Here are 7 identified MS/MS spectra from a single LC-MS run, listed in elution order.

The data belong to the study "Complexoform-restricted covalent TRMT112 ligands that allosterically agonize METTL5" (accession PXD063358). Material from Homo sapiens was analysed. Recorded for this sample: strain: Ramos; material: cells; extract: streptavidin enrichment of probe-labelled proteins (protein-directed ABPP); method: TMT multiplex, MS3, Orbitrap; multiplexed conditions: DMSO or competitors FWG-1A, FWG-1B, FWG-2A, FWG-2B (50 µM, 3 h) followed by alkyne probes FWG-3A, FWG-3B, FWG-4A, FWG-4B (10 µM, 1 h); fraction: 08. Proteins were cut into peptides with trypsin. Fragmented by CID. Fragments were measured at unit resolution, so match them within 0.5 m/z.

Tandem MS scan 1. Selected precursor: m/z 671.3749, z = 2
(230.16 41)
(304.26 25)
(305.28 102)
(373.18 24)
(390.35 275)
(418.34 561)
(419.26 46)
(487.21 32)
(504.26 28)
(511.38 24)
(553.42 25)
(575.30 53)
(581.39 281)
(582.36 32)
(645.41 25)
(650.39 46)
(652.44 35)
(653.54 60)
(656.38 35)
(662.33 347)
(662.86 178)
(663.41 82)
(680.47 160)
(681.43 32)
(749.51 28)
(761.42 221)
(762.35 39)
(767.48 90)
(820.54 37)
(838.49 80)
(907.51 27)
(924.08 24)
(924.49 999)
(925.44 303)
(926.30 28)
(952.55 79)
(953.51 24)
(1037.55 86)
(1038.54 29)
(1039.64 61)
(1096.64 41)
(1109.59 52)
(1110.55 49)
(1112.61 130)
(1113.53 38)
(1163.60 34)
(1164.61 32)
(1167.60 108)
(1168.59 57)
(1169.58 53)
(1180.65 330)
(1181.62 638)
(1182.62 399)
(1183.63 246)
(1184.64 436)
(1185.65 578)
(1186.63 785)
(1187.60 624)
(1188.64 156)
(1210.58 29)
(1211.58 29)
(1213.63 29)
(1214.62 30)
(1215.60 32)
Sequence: [TMTpro]-IYVSANSGAR (firm, 99%)
Bonds covered: 9 of 9
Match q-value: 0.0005
Organism: Homo sapiens
What each peak is: 373.18 -> y4-NH3+; 390.35 -> a1+; 418.34 -> b1+; 419.26 -> b1+ 13C; 487.21 -> y5-NH3+; 504.26 -> y5+; 553.42 -> a2+; 575.30 -> y6+; 581.39 -> b2+; 582.36 -> b2+ 13C; 645.41 -> y7-NH3+; 652.44 -> a3+; 662.33 -> y7+; 680.47 -> b3+; 681.43 -> b3+ 13C; 749.51 -> b4-H2O+; 761.42 -> y8+; 762.35 -> y8+ 13C; 767.48 -> b4+; 820.54 -> b5-H2O+; 838.49 -> b5+; 907.51 -> y9-NH3+; 924.49 -> y9+; 925.44 -> y9+ 13C; 952.55 -> b6+; 953.51 -> b6+ 13C; 1039.64 -> b7+; 1096.64 -> b8+; 1167.60 -> b9+; 1168.59 -> b9+ 13C

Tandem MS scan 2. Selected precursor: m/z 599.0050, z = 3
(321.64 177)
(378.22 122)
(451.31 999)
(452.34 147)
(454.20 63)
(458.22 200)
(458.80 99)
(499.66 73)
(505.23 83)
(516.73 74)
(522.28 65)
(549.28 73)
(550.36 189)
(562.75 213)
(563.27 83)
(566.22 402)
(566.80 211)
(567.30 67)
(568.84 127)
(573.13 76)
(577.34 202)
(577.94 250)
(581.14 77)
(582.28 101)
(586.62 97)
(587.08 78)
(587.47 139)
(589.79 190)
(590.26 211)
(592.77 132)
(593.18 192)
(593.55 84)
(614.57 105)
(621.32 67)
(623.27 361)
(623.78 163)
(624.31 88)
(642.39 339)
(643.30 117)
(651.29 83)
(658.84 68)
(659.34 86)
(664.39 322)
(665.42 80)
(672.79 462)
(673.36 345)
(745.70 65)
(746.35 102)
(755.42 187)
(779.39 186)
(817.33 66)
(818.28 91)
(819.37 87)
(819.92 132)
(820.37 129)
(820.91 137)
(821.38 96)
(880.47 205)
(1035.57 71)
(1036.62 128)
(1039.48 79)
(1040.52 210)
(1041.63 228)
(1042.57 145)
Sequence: [TMTpro]-ISHIC[Carbamidomethyl]TDNVK[TMTpro] (firm, 99%)
Bonds covered: 8 of 9
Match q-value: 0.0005
Organism: Homo sapiens
What each peak is: 321.64 -> b3++; 378.22 -> b4++; 451.31 -> y1+; 452.34 -> y1+ 13C; 458.22 -> b5++; 499.66 -> b6-H2O++; 505.23 -> b2+; 550.36 -> y2+; 566.22 -> b7++; 577.34 -> y7++; 593.18 -> prec-H2O+++; 623.27 -> b8++; 642.39 -> b3+; 643.30 -> b3+ 13C; 664.39 -> y3+; 665.42 -> y3+ 13C; 672.79 -> b9++; 755.42 -> b4+; 779.39 -> y4+; 880.47 -> y5+; 1040.52 -> y6+

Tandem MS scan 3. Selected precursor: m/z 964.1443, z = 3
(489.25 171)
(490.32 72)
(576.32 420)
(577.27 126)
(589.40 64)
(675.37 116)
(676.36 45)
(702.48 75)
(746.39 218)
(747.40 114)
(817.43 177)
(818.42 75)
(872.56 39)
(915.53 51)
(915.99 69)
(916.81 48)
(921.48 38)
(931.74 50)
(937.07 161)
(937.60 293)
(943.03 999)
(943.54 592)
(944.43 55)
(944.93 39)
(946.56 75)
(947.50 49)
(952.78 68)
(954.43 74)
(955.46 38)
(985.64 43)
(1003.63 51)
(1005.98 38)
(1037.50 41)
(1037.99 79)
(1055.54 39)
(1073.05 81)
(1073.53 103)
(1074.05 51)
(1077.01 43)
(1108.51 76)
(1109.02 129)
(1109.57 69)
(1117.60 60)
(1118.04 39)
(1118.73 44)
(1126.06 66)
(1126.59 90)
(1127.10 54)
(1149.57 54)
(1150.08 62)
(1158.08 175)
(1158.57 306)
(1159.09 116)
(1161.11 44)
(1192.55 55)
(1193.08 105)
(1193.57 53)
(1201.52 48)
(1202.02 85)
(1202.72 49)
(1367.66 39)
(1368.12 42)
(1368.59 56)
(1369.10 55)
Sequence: [TMTpro]-GQVLSTINTNQM[Oxidation]NNTHAAVSPC[Carbamidomethyl]GR (firm, 99%)
Bonds covered: 11 of 23
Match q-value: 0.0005
Organism: Homo sapiens
What each peak is: 489.25 -> y4+; 576.32 -> y5+; 577.27 -> y5+ 13C; 589.40 -> b3+; 675.37 -> y6+; 676.36 -> y6+ 13C; 702.48 -> b4+; 746.39 -> y7+; 747.40 -> y7+ 13C; 817.43 -> y8+; 818.42 -> y8+ 13C; 872.56 -> b6-H2O+; 954.43 -> y9+; 955.46 -> y9+ 13C; 985.64 -> b7-H2O+; 1003.63 -> b7+; 1055.54 -> y10+; 1073.53 -> b17++; 1109.02 -> b18++; 1117.60 -> b8+; 1158.57 -> b19++; 1202.02 -> b20++

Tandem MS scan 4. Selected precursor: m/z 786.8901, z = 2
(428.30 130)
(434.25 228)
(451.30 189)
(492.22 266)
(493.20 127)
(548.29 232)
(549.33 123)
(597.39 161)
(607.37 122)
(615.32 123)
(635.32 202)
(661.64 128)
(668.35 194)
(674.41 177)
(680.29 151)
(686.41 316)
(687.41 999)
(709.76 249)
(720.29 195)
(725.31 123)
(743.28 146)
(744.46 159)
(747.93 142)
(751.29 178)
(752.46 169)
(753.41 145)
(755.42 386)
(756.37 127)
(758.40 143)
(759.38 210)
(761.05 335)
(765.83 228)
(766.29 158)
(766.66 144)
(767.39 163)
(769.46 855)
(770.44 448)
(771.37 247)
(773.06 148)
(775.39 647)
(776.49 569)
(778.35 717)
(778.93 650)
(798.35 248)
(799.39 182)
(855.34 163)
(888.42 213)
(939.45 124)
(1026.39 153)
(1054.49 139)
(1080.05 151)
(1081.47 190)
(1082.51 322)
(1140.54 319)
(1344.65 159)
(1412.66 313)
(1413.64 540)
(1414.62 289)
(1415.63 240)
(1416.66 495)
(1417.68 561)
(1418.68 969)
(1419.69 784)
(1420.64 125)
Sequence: [TMTpro]-ENSYPWPYGR (good, 90%)
Bonds covered: 5 of 9
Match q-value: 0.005
Organism: Homo sapiens
What each peak is: 434.25 -> b1+; 492.22 -> y4+; 548.29 -> b2+; 607.37 -> a3+; 635.32 -> b3+; 758.40 -> y6-NH3+; 775.39 -> y6+; 798.35 -> b4+; 1081.47 -> b6+

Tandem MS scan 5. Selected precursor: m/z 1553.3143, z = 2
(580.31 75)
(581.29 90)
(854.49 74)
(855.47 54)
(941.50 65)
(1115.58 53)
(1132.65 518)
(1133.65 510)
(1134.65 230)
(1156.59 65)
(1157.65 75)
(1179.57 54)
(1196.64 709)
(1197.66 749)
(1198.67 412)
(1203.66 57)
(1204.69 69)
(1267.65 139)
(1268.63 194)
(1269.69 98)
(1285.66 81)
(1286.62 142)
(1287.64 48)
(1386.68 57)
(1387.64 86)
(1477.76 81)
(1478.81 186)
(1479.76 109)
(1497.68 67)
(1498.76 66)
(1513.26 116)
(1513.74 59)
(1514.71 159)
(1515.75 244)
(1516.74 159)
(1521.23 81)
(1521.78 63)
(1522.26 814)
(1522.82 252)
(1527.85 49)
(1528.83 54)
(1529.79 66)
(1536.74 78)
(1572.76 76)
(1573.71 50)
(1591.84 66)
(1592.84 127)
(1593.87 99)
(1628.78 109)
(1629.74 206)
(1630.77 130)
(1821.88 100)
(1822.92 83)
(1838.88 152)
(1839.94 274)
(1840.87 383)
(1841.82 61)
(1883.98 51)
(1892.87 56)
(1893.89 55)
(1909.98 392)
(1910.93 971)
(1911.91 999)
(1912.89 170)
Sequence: [TMTpro]-YLSSVSSQETQGGPLAPM[Oxidation]TGTIEK[TMTpro] (good, 90%)
Bonds covered: 11 of 23
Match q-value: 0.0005
Organism: Homo sapiens
What each peak is: 580.31 -> y2+; 581.29 -> b2+; 854.49 -> b5+; 941.50 -> b6+; 1156.59 -> b8+; 1179.57 -> y8-NH3+; 1196.64 -> y8+; 1267.65 -> y9+ or b9-H2O+; 1268.63 -> b9-NH3+; 1269.69 -> b9-NH3+ 13C; 1285.66 -> b9+; 1386.68 -> b10+; 1477.76 -> y11+; 1497.68 -> b11-NH3+; 1498.76 -> b11-NH3+ 13C; 1514.71 -> b11+; 1591.84 -> y13+; 1628.78 -> b13+; 1821.88 -> b15-NH3+; 1822.92 -> b15-NH3+ 13C; 1838.88 -> b15+; 1892.87 -> b16-NH3+; 1893.89 -> b16-NH3+ 13C; 1909.98 -> b16+

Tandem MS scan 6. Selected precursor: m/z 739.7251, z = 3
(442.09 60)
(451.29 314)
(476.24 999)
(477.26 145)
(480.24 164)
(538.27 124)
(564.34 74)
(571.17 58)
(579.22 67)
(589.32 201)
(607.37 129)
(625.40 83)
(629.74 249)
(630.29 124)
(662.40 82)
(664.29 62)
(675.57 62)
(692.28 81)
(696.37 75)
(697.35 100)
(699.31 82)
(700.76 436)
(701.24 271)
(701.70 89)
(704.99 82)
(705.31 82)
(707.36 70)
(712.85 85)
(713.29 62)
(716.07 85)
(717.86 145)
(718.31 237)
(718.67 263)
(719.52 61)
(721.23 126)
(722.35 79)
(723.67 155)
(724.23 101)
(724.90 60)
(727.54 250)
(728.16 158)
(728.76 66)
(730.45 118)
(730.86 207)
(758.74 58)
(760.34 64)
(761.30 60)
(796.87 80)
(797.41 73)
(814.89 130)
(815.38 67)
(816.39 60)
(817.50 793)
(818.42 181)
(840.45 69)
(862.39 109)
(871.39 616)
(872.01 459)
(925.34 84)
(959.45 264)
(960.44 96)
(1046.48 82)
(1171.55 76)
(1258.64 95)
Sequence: [TMTpro]-SQSPLPEQSPC[Carbamidomethyl]LLPGFR (good, 90%)
Bonds covered: 7 of 16
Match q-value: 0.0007
Organism: Homo sapiens
What each peak is: 476.24 -> y4+; 477.26 -> y4+ 13C; 480.24 -> y8++; 589.32 -> y5+; 607.37 -> b3+; 629.74 -> b9++; 700.76 -> y12++; 814.89 -> b12++; 817.50 -> b5+; 818.42 -> b5+ 13C; 840.45 -> y15-H2O++; 862.39 -> y7+; 871.39 -> b13++; 959.45 -> y8+; 960.44 -> y8+ 13C; 1046.48 -> y9+; 1171.55 -> b8+; 1258.64 -> b9+

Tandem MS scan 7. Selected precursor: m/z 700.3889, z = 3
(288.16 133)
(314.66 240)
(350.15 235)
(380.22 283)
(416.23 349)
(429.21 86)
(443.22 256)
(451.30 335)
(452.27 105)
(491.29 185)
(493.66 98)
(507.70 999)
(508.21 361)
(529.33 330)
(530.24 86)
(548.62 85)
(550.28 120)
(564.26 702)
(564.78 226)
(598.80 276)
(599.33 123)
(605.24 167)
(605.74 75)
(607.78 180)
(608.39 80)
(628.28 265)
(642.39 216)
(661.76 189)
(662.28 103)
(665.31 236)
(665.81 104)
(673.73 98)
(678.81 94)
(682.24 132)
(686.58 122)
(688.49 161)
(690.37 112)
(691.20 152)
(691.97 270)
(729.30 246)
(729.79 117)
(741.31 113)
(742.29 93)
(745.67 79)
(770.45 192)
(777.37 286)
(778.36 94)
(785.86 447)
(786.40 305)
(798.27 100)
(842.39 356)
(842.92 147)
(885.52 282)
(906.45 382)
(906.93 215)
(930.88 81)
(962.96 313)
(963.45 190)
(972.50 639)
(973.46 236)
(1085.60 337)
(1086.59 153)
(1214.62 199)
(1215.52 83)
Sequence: [TMTpro]-SVHAWEISDQLLQIR (firm, 99%)
Bonds covered: 11 of 14
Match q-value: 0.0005
Organism: Homo sapiens
What each peak is: 288.16 -> y2+; 314.66 -> b3++; 350.15 -> b4++; 416.23 -> y3+; 443.22 -> y7++ or b5++; 491.29 -> b2+; 507.70 -> b6++; 529.33 -> y4+; 530.24 -> y4+ 13C; 564.26 -> b7++; 598.80 -> b8-H2O++ or y10-H2O++; 607.78 -> y10++ or b8++; 628.28 -> b3+; 642.39 -> y5+; 665.31 -> b9++; 691.97 -> y11-H2O++; 729.30 -> b10++; 770.45 -> y6+; 785.86 -> b11++; 842.39 -> b12++; 885.52 -> y7+ or b5+; 906.45 -> b13++; 962.96 -> b14++; 972.50 -> y8+; 973.46 -> y8+ 13C; 1085.60 -> y9+; 1086.59 -> y9+ 13C; 1214.62 -> y10+ or b8+